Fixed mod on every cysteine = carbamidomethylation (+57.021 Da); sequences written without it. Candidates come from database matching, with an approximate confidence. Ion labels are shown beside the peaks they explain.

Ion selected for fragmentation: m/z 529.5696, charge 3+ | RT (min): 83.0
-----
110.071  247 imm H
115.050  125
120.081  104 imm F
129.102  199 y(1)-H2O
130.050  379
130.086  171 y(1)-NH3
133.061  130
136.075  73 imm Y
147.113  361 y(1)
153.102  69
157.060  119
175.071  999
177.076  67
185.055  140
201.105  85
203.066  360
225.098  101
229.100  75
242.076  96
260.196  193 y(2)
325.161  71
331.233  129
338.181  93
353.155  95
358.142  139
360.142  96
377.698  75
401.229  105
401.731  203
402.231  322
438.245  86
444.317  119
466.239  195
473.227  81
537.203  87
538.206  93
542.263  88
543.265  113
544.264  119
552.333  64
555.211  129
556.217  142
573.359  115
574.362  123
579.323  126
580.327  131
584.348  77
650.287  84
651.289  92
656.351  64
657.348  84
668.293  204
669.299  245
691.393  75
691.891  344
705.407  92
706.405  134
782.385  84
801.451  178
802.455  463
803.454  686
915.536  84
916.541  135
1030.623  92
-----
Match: DQMQHDFFDYLK - weak, 60%
Observed mass: 1585.687 Da

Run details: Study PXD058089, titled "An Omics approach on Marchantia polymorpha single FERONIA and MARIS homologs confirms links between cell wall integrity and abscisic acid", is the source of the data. The sample was taken from Marchantia polymorpha. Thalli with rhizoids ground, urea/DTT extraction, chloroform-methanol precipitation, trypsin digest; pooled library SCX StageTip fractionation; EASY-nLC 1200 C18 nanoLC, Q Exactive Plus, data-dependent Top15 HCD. The sample: run type: fraction series; material: thallus with rhizoids; pooled conditions: Tak-1, Tak-2, Mpfer-1, Mpmri-1; extract: strong cation exchange fractionation; fraction: SCX fraction 8. Cleavage enzyme: trypsin. Fragmentation was carried out by HCD, with Q Exactive Plus as the instrument.